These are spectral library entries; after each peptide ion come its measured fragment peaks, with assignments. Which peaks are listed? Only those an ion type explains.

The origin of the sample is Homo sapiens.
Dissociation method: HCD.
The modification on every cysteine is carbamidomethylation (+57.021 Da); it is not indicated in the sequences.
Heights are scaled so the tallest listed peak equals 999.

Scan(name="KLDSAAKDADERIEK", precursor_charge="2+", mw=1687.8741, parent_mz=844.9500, mass=[1447.6901,1332.6749,1245.6383,1174.6158,1103.5698,1015.5024,975.4749,860.4479,836.4378,835.9424,829.4451,780.8996,771.8890,724.3616,714.4120,707.8614,707.3649,674.3846,666.8429,586.3194,545.3424,515.2863,389.2413,357.2148,147.1134,130.0871,129.1119,129.1027,101.1080], RelativeIntensity=[88,325,54,333,323,805,436,365,999,808,245,995,433,245,260,65,62,947,194,262,72,82,51,283,167,41,54,531,58], assignment=["y13","y12","y11","y10","y9","b10","y8","y7","precursor-NH3^2","precursor-H2O^2","b8","y14^2","b14^2","y13^2","b7","b13^2 iso1","b13^2","y5","y12^2","b6","y4","b5","y3","b3","y1","y1-NH3","imm(R)","y1-H2O","a1"])
Chance of being right: 0.99

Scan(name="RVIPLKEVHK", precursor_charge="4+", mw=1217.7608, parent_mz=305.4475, mass=[640.3770,622.3733,512.2839,494.2734,468.2844,425.7635,383.2384,369.2620,366.1762,365.2323,357.2113,348.1654,341.2664,284.1724,266.1605,256.1769,239.1496,237.1344,228.1820,147.1132,130.0867,129.1025,112.0877,110.0717], RelativeIntensity=[153,44,54,144,29,51,28,215,94,23,28,40,232,200,143,945,48,126,999,98,92,390,110,256], assignment=["y5","y5-H2O","y4","y4-H2O","int(PLKE)","y7^2","y3","b3","int(EVH)","y3-H2O","int(KEV)","int(EVH-H2O)","a3","y2","y2-H2O","b2","b2-NH3","int(VH)","a2","y1","y1-NH3","y1-H2O","imm(R-NH3)","imm(H)"])
Chance of being right: 0.99